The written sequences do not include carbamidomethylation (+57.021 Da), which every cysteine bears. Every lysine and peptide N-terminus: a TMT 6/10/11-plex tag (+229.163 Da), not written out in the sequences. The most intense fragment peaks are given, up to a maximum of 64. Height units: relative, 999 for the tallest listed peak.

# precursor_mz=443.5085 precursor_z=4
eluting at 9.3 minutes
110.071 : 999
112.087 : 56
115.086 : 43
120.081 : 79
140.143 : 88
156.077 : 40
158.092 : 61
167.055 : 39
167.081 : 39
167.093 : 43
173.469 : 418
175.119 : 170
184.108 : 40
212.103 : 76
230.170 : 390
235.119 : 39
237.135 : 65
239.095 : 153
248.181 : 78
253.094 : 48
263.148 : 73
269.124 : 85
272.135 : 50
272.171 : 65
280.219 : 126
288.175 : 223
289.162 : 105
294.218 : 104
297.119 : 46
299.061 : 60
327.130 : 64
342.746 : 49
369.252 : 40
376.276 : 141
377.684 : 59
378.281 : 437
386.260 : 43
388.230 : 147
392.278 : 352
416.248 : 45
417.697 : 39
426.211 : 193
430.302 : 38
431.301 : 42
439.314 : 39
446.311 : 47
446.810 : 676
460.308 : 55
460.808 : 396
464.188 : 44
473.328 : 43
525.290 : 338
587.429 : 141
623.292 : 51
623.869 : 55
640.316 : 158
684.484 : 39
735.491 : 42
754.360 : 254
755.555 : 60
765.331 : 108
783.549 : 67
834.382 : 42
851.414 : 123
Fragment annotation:
imm H 110.071
imm R-NH3 112.087
y1-NH3 158.092
y1 175.119
internal PN-CO 184.108
internal PN 212.103
cleaved tag 230.170
internal HP 235.119
internal VH 237.135
internal DH 253.094
y4++ 263.148
y2-NH3 272.135
y2 289.162
b1++ 294.218
internal PND 327.130
b2++ 342.746
y6++ 377.684
y3 388.230
b3++ 392.278
b7+++ 416.248
y7-NH3++ 417.697
y7++ 426.211
b4++ 460.808
internal HPND 464.188
y4 525.290
b1 587.429
y5-NH3 623.292
b7++ 623.869
y5 640.316
b2 684.484
y6 754.360
a3 755.555
b3 783.549
y7-NH3 834.382
y7 851.414
Leading candidate: KPVHPNDHVNR - 99%
PTMs: only the fixed ones
Calculated mass: 1770.0055 Da
Protein: fumarate hydratase (CTHT_0012530, G0S168)
Neutral mass: 1770.005 Da
Residues the ladder does not order: none

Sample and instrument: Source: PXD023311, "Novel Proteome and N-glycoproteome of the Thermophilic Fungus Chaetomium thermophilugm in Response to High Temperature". This sample is of Thermochaetoides thermophila origin. Experimental condition: strain: CGMCC 3.17990; material: mycelium; medium: CCM medium; time: 3 days growth; temperature: 30, 50 and 55 °C mixed in one TMT set; fraction: 3. The enzyme used for digestion was trypsin. The spectra come from Q Exactive Plus, and fragmentation was by HCD.